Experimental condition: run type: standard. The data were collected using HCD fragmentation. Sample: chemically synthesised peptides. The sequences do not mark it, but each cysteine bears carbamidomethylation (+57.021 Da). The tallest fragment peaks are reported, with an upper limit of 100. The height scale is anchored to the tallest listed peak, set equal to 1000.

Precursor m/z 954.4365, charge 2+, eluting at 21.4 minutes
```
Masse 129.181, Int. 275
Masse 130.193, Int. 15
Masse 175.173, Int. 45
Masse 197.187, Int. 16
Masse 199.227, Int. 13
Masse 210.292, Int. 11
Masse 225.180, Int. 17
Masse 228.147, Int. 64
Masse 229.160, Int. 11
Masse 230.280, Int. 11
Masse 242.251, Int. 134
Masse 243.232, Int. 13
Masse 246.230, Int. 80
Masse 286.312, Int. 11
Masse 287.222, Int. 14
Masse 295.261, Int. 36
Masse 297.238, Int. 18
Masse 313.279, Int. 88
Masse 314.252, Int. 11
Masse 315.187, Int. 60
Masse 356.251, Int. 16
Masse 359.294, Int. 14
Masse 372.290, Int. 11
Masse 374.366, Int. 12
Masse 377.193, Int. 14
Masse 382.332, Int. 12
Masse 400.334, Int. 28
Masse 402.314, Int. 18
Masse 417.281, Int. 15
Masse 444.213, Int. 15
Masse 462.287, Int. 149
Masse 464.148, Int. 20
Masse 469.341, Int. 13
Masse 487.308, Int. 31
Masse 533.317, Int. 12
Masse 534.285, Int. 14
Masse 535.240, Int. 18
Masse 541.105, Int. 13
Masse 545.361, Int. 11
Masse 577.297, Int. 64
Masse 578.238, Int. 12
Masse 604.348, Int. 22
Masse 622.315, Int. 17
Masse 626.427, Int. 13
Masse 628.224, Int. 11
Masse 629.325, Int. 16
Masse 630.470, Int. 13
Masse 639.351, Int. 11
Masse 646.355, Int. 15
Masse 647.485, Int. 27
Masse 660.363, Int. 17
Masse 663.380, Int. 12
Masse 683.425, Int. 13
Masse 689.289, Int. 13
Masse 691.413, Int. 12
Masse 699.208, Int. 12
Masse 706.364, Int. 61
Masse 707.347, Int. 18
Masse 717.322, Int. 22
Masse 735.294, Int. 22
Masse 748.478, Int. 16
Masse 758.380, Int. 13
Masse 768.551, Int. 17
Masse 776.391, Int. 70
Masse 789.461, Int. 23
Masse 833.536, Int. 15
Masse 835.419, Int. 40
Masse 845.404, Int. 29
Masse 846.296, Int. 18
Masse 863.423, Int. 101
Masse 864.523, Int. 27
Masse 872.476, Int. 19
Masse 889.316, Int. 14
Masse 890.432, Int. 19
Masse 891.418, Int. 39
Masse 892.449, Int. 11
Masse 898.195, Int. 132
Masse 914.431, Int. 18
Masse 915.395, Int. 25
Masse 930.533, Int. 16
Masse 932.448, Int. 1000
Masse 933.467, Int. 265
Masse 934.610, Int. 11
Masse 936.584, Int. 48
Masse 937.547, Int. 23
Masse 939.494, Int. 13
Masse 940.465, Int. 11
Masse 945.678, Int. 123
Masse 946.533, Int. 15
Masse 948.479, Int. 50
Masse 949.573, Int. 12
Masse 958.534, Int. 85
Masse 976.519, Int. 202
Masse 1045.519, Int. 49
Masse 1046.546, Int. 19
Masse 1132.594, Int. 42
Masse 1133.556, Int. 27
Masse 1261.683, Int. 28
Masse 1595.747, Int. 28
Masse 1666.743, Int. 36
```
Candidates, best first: {"LKASSCESIPEEDSEAR": "60%"}
Neutral mass: 1906.858 Da
Ion assignments: 228.147 [y2-H2O]; 444.213 [y4-H2O]